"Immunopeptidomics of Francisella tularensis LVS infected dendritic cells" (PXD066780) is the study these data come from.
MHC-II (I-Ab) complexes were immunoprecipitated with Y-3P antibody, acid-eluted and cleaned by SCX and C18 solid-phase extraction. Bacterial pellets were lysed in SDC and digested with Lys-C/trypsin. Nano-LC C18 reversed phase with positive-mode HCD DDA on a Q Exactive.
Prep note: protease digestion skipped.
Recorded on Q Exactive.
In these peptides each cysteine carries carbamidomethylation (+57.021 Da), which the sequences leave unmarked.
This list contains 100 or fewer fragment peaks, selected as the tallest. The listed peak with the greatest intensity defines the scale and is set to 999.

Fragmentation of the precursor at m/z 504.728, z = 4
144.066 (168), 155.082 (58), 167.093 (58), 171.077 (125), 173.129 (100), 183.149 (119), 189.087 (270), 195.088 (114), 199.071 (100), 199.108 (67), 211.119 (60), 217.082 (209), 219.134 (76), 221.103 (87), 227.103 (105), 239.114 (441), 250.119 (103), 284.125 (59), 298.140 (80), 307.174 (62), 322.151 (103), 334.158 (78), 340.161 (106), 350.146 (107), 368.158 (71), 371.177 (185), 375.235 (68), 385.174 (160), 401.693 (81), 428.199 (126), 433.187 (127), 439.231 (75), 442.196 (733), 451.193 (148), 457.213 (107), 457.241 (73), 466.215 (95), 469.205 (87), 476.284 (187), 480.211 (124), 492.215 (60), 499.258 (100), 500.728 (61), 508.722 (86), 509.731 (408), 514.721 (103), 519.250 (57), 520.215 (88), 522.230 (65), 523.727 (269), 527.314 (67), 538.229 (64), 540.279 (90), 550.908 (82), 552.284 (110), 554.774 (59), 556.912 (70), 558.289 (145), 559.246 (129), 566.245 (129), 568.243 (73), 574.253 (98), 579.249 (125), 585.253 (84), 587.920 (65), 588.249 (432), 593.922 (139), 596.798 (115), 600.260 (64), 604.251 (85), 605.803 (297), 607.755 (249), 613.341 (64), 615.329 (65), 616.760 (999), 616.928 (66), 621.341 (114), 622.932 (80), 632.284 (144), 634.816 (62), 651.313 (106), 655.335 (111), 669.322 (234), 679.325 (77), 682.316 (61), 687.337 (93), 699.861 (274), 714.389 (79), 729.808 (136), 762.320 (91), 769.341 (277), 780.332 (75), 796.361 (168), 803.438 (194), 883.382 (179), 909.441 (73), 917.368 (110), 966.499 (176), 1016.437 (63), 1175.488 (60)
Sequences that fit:
1. DTVCRHNYEGPETHTSL, 99%
PTMs: only the fixed ones
Molecular formula: C83H126N26O31S
Monoisotopic mass: 2014.8803 Da
Cleavages seen: 12 of 16
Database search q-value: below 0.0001
Peak assignments: 155.082 -> internal GP; 189.087 -> a2; 199.071 -> b2-H2O; 199.108 -> internal PE-CO; 211.119 -> internal TH-CO; 217.082 -> b2; 219.134 -> y2; 221.103 -> internal TH-H2O; 227.103 -> internal PE; 239.114 -> internal TH; 284.125 -> internal EGP; 298.140 -> b3-H2O; 322.151 -> internal THT-H2O; 340.161 -> internal THT; 350.146 -> internal ETH-H2O; 368.158 -> internal ETH; 385.174 -> b6^2+; 433.187 -> b7-H2O^2+; 439.231 -> y4-H2O; 442.196 -> b7^2+; 457.241 -> y4; 469.205 -> internal ETHT; 514.721 -> b8-H2O^2+; 523.727 -> b8^2+; 540.279 -> y5-H2O; 558.289 -> y5; 566.245 -> b14^3+; 568.243 -> internal CRHN; 579.249 -> b9-H2O^2+; 588.249 -> b9^2+; 607.755 -> b10-H2O^2+; 616.760 -> b10^2+; 632.284 -> b5; 669.322 -> y6-H2O; 687.337 -> y6; 729.808 -> b12^2+; 769.341 -> b6; 780.332 -> b13^2+; 883.382 -> b7; 1175.488 -> b9